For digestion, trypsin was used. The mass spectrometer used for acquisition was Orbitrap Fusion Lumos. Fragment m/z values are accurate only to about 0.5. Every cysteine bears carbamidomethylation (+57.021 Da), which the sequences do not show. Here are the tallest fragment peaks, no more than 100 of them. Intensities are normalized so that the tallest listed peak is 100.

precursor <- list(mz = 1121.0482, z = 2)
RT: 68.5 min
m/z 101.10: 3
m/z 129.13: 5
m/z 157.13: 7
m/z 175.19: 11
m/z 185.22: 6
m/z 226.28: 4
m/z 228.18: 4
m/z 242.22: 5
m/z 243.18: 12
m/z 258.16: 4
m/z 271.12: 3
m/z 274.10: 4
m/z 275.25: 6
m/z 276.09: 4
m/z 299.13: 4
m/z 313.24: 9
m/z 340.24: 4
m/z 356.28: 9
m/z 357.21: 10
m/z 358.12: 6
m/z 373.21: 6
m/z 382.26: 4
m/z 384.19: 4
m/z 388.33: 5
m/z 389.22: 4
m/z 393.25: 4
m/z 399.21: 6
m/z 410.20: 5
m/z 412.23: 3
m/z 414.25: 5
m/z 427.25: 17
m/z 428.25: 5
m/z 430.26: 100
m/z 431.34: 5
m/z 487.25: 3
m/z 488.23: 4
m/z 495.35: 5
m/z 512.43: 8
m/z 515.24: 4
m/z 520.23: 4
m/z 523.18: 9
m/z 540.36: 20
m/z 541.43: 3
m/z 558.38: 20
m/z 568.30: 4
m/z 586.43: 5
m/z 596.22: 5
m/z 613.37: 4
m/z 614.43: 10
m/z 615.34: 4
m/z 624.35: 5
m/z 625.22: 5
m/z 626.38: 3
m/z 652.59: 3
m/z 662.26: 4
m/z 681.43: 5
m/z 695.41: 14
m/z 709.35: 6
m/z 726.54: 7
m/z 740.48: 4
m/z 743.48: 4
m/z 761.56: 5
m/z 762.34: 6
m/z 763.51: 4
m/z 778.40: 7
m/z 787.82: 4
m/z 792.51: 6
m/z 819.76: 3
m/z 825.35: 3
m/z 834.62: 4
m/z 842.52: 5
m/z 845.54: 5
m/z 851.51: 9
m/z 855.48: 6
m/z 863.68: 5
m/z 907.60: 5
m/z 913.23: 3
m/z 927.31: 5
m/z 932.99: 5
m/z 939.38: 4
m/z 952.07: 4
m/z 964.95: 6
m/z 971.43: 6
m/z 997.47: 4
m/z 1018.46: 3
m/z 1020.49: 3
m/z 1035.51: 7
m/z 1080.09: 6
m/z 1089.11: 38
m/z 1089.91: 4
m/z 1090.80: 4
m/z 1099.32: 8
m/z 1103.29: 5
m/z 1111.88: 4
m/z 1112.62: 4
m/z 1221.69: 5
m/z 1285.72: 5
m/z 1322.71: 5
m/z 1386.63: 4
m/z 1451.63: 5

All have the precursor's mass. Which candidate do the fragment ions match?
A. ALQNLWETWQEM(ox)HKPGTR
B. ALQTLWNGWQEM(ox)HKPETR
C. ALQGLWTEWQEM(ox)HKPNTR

ALQNLWETWQEM(ox)HKPGTR, candidate A. Matches (b and y ions) = 19 for A, 7 for B and 7 for C.

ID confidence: 99%
Peak annotations: 430.26 [y4] | 540.36 [b5] | 558.38 [y5] | 427.25 [b4] | 695.41 [y6] | 175.19 [y1] | 313.24 [b3] | 523.18 [b5-NH3] | 851.51 [y13^2+] | 512.43 [a5] | 726.54 [b6] | 399.21 [a4] | 709.35 [b6-NH3] | 971.43 [y8] | 185.22 [b2] | 855.48 [b7] | 431.34 [y4 isotope] | 410.20 [b4-NH3] | 428.25 [b4 isotope] | 1285.72 [y10] | 1386.63 [y11] | 258.16 [y2-H2O] | 412.23 [y4-H2O]